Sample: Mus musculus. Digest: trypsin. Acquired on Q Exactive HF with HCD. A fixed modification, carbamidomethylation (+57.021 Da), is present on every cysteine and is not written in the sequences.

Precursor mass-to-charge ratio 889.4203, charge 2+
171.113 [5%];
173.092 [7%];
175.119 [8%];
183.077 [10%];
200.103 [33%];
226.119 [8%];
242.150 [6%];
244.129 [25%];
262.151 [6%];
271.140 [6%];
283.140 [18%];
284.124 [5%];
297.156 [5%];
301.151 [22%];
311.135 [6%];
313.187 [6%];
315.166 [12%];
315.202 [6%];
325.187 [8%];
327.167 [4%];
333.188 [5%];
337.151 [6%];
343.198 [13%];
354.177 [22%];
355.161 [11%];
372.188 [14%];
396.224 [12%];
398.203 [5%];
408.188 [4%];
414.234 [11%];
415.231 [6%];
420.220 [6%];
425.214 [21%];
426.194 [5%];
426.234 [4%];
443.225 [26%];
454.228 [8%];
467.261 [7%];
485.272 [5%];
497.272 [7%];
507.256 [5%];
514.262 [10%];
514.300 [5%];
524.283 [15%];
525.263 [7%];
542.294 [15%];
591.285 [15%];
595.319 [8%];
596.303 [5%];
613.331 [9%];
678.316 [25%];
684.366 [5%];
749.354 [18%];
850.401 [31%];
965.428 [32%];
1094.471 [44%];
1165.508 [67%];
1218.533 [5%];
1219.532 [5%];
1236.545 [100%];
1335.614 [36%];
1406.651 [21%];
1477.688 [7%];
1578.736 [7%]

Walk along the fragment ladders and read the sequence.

The 2+ precursor at m/z 889.4203 corresponds to a neutral mass of 1776.826 Da.

From a start of water plus a proton (19.018), the y ions read from the C-terminal end:
y1 175.119: +156.101 = R
y2 262.151: +87.032 = S
y3 333.188: +71.037 = A
y4 420.220: +87.032 = S
y6 591.285: +171.065 = a gap that could be G + N
y7 678.316: +87.031 = S
y8 749.354: +71.038 = A
y9 850.401: +101.047 = T
y10 965.428: +115.027 = D
y11 1094.471: +129.043 = E
y12 1165.508: +71.037 = A
y13 1236.545: +71.037 = A
y14 1335.614: +99.069 = V
y15 1406.651: +71.037 = A
y16 1477.688: +71.037 = A
y17 1578.736: +101.048 = T
Mass difference, last y ion to MH+: 199.10 = a gap that could be A + Q

Start at 1.007 (a proton) and follow the b series from the N-terminus:
b2 200.103: +199.096 = a gap that could be A + Q
b3 301.151: +101.048 = T
b4 372.188: +71.037 = A
b5 443.225: +71.037 = A
b6 542.294: +99.069 = V
b7 613.331: +71.037 = A
b8 684.366: +71.035 = A

That gives [gap 199.096]TAAVAAEDTAS[gap 171.065]SASR; these steps do not settle the rest.

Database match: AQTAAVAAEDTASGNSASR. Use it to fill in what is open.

199.096 = AQ (calculated 199.096)
171.065 = GN (calculated 171.064)
Calculated mass 1776.824 Da; observed 1776.826 Da.

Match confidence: 98%
Fragment ions:
m/z 171.11: int AV
m/z 173.09: int TA
m/z 175.12: y1
m/z 183.08: b2-NH3
m/z 200.10: b2
m/z 226.12: int TAA-H2O
m/z 242.15: int AAV
m/z 244.13: int TAA
m/z 262.15: y2
m/z 283.14: b3-H2O
m/z 284.12: b3-NH3
m/z 301.15: b3
m/z 313.19: int AAVA
m/z 333.19: y3
m/z 343.20: int TAAV
m/z 354.18: b4-H2O
m/z 355.16: b4-NH3
m/z 372.19: b4
m/z 415.23: a5
m/z 420.22: y4
m/z 425.21: b5-H2O
m/z 426.19: b5-NH3
m/z 443.23: b5
m/z 514.30: a6
m/z 524.28: b6-H2O
m/z 525.26: b6-NH3
m/z 542.29: b6
m/z 591.29: y6
m/z 595.32: b7-H2O
m/z 596.30: b7-NH3
m/z 613.33: b7
m/z 678.32: y7
m/z 684.37: b8
m/z 749.35: y8
m/z 850.40: y9
m/z 965.43: y10
m/z 1094.47: y11
m/z 1165.51: y12
m/z 1218.53: y13-H2O
m/z 1219.53: y13-H2O M+1
m/z 1236.55: y13
m/z 1335.61: y14
m/z 1406.65: y15
m/z 1477.69: y16
m/z 1578.74: y17